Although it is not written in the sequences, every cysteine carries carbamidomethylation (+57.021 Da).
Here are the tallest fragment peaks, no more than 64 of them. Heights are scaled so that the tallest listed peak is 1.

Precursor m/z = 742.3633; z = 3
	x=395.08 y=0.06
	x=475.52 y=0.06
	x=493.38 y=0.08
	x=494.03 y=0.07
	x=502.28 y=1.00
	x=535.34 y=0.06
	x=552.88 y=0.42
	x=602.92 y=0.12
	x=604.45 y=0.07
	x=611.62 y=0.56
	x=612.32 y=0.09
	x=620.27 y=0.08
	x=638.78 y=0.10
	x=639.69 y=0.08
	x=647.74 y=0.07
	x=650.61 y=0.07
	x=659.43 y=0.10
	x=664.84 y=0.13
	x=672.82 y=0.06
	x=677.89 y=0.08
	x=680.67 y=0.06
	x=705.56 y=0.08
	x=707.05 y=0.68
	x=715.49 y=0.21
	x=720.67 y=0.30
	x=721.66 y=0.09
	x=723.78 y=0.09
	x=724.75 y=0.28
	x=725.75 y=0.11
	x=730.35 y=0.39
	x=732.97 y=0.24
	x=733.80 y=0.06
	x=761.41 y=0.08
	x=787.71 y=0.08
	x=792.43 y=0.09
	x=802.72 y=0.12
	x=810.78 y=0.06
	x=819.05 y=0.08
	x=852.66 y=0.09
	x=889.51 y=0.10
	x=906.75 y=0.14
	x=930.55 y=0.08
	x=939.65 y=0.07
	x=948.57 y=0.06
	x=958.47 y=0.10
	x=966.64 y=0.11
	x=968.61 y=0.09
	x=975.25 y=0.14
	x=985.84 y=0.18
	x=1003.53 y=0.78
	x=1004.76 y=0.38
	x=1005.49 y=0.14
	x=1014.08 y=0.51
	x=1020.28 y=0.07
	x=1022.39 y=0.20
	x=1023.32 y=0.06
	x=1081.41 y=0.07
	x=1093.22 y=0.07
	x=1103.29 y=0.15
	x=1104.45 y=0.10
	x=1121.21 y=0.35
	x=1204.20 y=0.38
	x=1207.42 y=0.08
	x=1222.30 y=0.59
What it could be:
1. VVTIDSYEDVTPNSETSLQK [confident, 99%]
Chemical formula: C95H153N23O38
Monoisotopic mass: 2224.0747 Da
Precursor neutral mass: 2224.068 Da
Residues whose order the peaks leave open: T3-I4, D5-Y7, E8-D9, P12-N13, S14-K20
Marked peaks:
502.28	y9^2
1003.53	y9
1222.30	b11
611.62	b11^2
1014.08	y18^2
552.88	y10^2
724.75	y13^2
715.49	y13-H2O^2
1022.39	b9
906.75	y16^2
889.51	b8-H2O or y8-NH3
792.43	y7
1023.32	b9 isotope

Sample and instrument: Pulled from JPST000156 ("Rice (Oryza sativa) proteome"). The sample derives from Oryza sativa. The sample: material: undifferentiated cultured cells; extract: tryptic digest; fraction: IEF fraction 1. Peptides were produced with trypsin as the protease. MS used: LTQ Orbitrap. The fragment scans are low resolution (about ±0.5 m/z).